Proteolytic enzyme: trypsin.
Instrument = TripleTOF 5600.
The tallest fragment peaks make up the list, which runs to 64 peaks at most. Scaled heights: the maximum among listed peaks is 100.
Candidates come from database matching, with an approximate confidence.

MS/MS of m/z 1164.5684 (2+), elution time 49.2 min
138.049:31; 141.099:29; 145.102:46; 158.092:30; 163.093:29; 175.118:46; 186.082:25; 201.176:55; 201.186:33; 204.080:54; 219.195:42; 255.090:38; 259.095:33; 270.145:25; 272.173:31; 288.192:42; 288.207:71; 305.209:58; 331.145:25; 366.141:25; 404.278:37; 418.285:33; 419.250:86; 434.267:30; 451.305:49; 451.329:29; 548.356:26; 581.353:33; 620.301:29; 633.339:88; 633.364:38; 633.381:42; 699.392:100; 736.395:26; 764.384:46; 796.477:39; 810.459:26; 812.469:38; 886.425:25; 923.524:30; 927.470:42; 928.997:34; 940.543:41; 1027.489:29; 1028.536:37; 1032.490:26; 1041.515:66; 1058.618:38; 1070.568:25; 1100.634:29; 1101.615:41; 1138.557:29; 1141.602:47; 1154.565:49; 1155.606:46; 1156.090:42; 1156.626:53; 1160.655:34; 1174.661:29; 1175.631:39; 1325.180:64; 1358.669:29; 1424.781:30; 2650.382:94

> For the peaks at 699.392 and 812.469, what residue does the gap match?
It works out to 113.077, which fits leucine or isoleucine (L/I) (residue mass 113.084).

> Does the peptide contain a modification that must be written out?
Yes. To be listed: an iTRAQ 8-plex tag on the N-terminus.

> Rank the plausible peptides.
1) (+304.21)-NVDMYNIFSQLPQADLR	high, 99%

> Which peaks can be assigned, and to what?
y1-NH3 = 158.092; y1 = 175.118; y2 = 288.207; b1 = 419.250; b3 = 633.339; y6 = 699.392; a4 = 736.395; b4 = 764.384; y7 = 812.469; b5 = 927.470; b6 = 1041.515; b7 = 1154.565; parent-H2O++ = 1155.606; parent-NH3++ = 1156.090; y10-H2O = 1156.626

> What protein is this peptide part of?
HECT-type E3 ubiquitin transferase (Ahy_A03g010371, A0A445DLX6), residues 3106 to 3122.